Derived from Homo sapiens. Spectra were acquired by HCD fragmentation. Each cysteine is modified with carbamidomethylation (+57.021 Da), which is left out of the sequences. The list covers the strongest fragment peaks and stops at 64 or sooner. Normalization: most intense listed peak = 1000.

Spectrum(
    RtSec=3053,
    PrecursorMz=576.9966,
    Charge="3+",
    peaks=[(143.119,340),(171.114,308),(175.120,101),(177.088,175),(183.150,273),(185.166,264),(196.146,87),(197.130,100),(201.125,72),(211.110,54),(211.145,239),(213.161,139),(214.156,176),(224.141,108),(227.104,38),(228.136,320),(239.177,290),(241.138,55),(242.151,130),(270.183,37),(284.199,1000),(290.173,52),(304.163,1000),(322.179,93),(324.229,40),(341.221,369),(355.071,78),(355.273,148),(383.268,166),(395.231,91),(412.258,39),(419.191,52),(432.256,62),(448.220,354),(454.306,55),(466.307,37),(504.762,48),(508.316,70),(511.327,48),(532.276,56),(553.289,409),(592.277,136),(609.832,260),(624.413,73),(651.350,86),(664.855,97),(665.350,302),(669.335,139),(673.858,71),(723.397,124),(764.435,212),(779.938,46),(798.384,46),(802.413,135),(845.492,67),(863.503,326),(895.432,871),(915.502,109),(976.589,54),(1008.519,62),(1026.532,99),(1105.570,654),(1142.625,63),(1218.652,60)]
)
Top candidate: GLLVQLPLPEHIDER (near certain, 99%)
PTMs: none; Matched intensity: 77%; Backbone bonds with an ion: 13 of 14; Source protein: Bifunctional methylenetetrahydrofolate dehydrogenase/cyclohydrolase, mitochondrial (MTHFD2, P13995); Species: Homo sapiens; Measured neutral mass: 1727.968 Da
Assignments:
- 143.119: a2
- 171.114: b2
- 175.120: y1
- 183.150: int. LP-CO
- 185.166: int. LV-CO
- 211.145: int. LP
- 213.161: int. LV
- 214.156: int. QL-CO
- 227.104: int. PE
- 228.136: int. VQ
- 242.151: int. QL
- 284.199: b3
- 304.163: y2
- 324.229: int. LPL
- 341.221: int. LVQ
- 355.273: a4
- 383.268: b4
- 419.191: y3
- 448.220: y7(2+)
- 454.306: int. LLVQ
- 504.762: y8(2+)
- 511.327: b5
- 532.276: y4
- 553.289: y9(2+)
- 592.277: int. PEHID
- 609.832: y10(2+)
- 624.413: b6
- 664.855: y11-H2O(2+)
- 665.350: y11-NH3(2+)
- 669.335: y5
- 673.858: y11(2+)
- 723.397: y12(2+)
- 779.938: y13(2+)
- 798.384: y6
- 895.432: y7
- 1008.519: y8
- 1105.570: y9
- 1218.652: y10